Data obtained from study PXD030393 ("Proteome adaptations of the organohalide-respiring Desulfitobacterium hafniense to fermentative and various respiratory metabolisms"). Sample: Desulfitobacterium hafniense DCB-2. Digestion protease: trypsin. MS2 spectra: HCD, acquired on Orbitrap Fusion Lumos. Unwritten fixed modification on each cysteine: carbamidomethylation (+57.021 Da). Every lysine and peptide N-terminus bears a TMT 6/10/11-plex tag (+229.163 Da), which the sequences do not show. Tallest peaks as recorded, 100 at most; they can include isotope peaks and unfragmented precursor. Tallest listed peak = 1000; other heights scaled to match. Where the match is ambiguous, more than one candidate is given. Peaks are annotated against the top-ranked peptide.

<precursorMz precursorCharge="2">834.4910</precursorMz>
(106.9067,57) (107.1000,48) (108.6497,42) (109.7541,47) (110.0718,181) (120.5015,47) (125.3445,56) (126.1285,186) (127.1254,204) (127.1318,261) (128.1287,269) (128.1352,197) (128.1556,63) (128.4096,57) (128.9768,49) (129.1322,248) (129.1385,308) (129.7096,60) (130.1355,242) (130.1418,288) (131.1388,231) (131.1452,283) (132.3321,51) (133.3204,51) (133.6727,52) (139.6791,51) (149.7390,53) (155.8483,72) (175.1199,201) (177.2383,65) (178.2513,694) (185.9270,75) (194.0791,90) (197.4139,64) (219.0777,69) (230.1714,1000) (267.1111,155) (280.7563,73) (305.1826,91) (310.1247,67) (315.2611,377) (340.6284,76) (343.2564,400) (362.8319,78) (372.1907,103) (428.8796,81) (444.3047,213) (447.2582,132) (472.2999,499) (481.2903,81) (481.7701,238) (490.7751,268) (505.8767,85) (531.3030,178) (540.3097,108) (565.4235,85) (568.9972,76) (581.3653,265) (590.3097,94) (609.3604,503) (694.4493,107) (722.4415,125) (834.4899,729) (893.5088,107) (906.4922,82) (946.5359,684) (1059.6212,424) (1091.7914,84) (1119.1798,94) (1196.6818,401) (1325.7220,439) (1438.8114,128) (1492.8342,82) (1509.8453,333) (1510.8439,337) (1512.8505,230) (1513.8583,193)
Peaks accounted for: 110.0718 (imm(H)) | 126.1285 (tag reporter) | 127.1254 (tag reporter) | 127.1318 (tag reporter) | 128.1287 (tag reporter) | 128.1352 (tag reporter) | 129.1322 (tag reporter) | 129.1385 (tag reporter) | 130.1355 (tag reporter) | 130.1418 (tag reporter) | 131.1388 (tag reporter) | 131.1452 (tag reporter) | 175.1199 (y1) | 230.1714 (tag ion) | 267.1111 (internal-EH) | 315.2611 (a1) | 343.2564 (b1) | 372.1907 (internal-IGNS) | 444.3047 (a2) | 447.2582 (b6(2+)) | 472.2999 (b2) | 481.7701 (b7-H2O(2+)) | 490.7751 (b7(2+)) | 531.3030 (b8-H2O(2+)) | 540.3097 (b8(2+)) | 581.3653 (a3) | 609.3604 (b3) | 694.4493 (a4) | 722.4415 (b4) | 834.4899 (parent(2+)) | 893.5088 (b6) | 946.5359 (y9) | 1059.6212 (y10) | 1196.6818 (y11) | 1325.7220 (y12)
Call: IEHIGNSVITVTR
P(correct): 99%
Other contenders: -
Mods: only the fixed ones
Elemental formula: C70[13C]4H127N20[15N]O22
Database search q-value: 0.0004
From protein: SnoaL-like domain-containing protein (Dhaf_1132, B8FZW8)
Residues: 64-76
Species: Desulfitobacterium hafniense
Residues the ladder does not order: G5-N6, I9-T12